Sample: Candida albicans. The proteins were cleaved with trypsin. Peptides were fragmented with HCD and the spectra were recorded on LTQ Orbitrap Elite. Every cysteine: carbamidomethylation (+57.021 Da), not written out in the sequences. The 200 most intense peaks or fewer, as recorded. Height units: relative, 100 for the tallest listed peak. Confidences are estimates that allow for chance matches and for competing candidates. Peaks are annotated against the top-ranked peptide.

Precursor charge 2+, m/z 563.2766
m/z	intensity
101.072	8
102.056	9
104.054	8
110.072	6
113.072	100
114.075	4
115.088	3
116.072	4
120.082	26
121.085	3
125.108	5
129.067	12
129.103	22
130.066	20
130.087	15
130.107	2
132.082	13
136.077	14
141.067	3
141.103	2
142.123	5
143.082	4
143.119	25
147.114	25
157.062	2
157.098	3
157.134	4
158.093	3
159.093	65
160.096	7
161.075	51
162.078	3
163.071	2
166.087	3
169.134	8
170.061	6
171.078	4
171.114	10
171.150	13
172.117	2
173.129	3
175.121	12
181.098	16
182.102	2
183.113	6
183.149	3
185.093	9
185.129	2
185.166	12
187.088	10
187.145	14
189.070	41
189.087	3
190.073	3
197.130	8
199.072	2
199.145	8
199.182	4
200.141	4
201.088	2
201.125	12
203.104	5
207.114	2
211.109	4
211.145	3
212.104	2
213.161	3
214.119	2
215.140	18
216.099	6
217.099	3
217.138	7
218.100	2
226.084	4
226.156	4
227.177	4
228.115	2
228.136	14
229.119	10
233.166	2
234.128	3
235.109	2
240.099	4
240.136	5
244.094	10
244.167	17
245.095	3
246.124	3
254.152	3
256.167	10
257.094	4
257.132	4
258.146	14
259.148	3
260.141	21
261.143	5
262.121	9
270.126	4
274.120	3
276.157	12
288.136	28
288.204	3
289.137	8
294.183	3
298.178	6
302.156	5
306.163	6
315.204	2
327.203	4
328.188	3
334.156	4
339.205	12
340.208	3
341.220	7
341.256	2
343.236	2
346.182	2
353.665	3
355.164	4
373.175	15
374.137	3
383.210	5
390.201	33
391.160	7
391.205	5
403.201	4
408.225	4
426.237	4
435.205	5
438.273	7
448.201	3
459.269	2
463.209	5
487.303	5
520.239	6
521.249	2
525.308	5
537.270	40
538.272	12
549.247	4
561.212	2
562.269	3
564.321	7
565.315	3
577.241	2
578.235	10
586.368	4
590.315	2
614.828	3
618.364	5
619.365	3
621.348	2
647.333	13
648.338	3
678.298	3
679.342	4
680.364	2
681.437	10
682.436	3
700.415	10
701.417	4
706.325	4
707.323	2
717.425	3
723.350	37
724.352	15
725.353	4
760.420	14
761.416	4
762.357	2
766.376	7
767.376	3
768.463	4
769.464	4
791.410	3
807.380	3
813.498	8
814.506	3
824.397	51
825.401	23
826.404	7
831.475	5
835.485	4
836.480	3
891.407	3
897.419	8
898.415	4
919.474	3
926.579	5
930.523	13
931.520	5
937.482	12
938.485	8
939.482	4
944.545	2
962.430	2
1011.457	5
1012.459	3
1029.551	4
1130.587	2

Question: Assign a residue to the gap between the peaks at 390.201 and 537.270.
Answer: Between the peaks lies a gap of 147.069, matching phenylalanine (F), for which the residue mass is 147.068.

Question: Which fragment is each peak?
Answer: Imm-W = 159.09; a2 = 161.08; y6 = 824.40; b2 = 189.07; y4 = 537.27; y5 = 723.35; y3 = 390.20; Imm-F = 120.08; y1 = 147.11; y6 13C = 825.40; y1-H2O = 129.10; y1-NH3 = 130.09; y3-NH3 = 373.18; y5 13C = 724.35; y2-H2O = 258.15; y4 13C = 538.27; y2 = 276.16; y7 = 937.48; Imm-E = 102.06; y7 13C = 938.49; Imm-M = 104.05; int(FNE) = 391.16; y6 13C2 = 826.40; Imm-W 13C = 160.10; y4-NH3 = 520.24; y3 13C = 391.21; b3 = 302.16; int(TWF) = 435.21; b4 = 403.20; y7 13C2 = 939.48; y5-NH3 = 706.33; y5 13C2 = 725.35; int(TWFN) = 549.25; y5-NH3++ = 353.67; b2 13C = 190.07; a2 13C = 162.08; y7-H2O = 919.47; int(WFN) = 448.20; y2-H2O 13C = 259.15; Imm-F 13C = 121.09; int(MIT) = 346.18; int(WFNE) = 577.24; y5-NH3 13C = 707.32; y1-H2O 13C = 130.11

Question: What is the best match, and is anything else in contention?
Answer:
* GMITWFNEK: 0.99

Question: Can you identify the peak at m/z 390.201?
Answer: m/z 390.201 is due to y3, that is, the last 3 residues (NEK), charge 1+.

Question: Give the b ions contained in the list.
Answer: b2, b3 and b4.

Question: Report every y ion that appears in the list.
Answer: y1, y2, y3, y4, y5, y6 and y7.

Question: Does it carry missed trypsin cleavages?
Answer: Zero missed sites.